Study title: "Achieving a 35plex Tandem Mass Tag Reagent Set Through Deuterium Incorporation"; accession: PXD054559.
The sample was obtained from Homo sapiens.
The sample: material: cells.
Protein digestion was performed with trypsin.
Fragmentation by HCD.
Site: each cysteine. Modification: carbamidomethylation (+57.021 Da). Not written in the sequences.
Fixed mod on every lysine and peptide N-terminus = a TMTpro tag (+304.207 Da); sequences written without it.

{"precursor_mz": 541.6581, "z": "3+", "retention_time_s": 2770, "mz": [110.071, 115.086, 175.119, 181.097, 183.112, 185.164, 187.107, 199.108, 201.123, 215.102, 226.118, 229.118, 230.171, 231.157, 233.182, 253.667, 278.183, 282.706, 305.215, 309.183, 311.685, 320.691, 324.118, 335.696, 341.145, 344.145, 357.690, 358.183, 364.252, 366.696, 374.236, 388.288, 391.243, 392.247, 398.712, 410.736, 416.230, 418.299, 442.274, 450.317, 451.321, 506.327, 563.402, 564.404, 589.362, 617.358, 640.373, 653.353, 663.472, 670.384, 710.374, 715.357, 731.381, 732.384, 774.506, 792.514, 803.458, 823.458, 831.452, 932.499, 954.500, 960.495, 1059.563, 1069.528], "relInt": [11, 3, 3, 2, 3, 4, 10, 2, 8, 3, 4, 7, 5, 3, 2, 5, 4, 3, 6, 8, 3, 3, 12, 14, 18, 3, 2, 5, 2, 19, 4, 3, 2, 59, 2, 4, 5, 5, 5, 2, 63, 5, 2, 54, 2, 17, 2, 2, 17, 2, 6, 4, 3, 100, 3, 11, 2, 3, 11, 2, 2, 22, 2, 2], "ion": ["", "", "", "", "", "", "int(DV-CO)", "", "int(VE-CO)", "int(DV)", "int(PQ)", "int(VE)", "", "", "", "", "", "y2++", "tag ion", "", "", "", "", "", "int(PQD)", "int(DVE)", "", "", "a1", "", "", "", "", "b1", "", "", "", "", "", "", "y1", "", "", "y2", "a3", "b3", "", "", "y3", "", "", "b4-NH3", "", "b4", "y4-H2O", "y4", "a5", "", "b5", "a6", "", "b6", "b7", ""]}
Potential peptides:
1) SPQDVEVLK (secure, 99%)
Theoretical neutral mass: 1621.9536 Da
Bond coverage: 7 of 8
Species: Homo sapiens
Observed mass: 1621.952 Da